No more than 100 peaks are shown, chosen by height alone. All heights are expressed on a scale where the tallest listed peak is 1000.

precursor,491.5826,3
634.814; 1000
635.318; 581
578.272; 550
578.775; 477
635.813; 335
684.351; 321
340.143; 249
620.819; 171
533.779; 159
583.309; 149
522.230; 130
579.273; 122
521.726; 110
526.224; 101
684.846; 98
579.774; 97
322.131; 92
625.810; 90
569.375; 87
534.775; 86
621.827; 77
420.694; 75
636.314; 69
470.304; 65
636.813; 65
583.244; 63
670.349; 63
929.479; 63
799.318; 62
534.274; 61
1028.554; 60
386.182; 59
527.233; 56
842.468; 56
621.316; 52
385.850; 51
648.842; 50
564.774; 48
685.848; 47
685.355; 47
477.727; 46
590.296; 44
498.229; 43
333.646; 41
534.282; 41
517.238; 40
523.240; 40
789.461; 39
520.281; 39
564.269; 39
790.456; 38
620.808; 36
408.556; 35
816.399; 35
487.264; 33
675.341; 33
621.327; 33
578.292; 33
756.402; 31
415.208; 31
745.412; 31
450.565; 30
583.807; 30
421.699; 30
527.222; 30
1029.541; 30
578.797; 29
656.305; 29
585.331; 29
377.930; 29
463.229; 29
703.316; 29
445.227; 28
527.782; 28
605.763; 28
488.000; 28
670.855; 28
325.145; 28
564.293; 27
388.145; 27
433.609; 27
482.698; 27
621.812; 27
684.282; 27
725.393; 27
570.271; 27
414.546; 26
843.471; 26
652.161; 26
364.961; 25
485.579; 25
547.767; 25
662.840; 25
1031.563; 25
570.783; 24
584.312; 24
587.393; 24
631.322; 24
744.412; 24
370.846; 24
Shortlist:
- AMHWGTDSRLLVS (confident, 99%)
Modifications: none
Calculated mass: 1471.7242 Da
Mass error: +1.2 ppm
Bond coverage: 10 of 12
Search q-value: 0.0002
Residues whose order the peaks leave open: A1-H3
Annotation: 322.13 is b3-H2O; 333.65 is b6-H2O 2+; 340.14 is b3; 485.58 is p-H2O 3+; 498.23 is a4; 521.73 is b9 2+; 522.23 is b9 2+ iso1; 526.22 is b4; 569.38 is y5-H2O; 578.27 is b10 2+; 578.78 is b10 2+ iso1; 579.27 is b10 2+ iso2; 579.77 is b10 2+ iso3; 583.24 is b5; 587.39 is y5; 625.81 is b11-H2O 2+; 634.81 is b11 2+; 635.32 is b11 2+ iso1; 675.34 is b12-H2O 2+; 684.28 is b6; 684.35 is b12 2+; 789.46 is y7; 799.32 is b7

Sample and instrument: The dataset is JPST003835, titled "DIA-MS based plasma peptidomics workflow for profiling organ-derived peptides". The analysed material came from Mus musculus. Measurement was carried out with no protease digestion. The mass spectrometer was timsTOF HT.